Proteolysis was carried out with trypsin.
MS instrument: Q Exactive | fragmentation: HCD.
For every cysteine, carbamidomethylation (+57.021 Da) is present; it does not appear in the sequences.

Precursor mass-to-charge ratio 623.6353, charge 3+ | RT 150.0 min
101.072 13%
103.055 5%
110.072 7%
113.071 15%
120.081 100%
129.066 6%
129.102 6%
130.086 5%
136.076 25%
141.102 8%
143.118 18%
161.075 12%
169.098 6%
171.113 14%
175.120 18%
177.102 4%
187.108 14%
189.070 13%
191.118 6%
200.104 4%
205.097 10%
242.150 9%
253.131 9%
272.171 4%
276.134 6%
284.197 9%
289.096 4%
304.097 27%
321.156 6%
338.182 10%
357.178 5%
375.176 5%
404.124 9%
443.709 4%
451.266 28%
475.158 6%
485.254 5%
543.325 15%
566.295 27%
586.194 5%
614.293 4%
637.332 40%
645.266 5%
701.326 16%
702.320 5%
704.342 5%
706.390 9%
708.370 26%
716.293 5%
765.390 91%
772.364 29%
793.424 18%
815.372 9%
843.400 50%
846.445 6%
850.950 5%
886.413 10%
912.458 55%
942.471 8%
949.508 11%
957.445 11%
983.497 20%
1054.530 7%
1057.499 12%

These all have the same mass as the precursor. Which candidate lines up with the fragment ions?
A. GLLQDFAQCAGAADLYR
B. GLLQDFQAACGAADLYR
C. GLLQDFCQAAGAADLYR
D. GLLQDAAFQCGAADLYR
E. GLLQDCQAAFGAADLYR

E, that is, GLLQDCQAAFGAADLYR. Ion types: b and y; matched: 9 for A, 9 for B, 9 for C, 9 for D and 15 for E.

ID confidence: 99%
Peak identities: 175.120 y1 +R, 338.182 y2 +Y, 451.266 y3 +L, 566.295 y4 +D, 637.332 y5 +A, 708.370 y6 +A, 765.390 y7 +G, 912.458 y8 +F, 983.497 y9 +A, 1054.530 y10 +A, 171.113 b2 +GL, 284.197 b3 +L, 815.372 b7, 886.413 b8 +A, 957.445 b9 +A, 321.156 y2-NH3, 143.118 a2, 129.066 int GA, 177.102 int FG-CO, 205.097 int FG, 242.150 int LQ, 276.134 int AFG, 289.096 int CQ, 357.178 int LQD, 404.124 int QDC, 475.158 int DCQA, 101.072 imm(Q), 120.081 imm(F), 136.076 imm(Y)
Probably co-isolated: QAESLDYLGVSYGLTPR (3+, m/z 623.65): 200.104 b2, 272.171 y2, 543.325 y5, 706.390 y6, 793.424 y7, 949.508 y9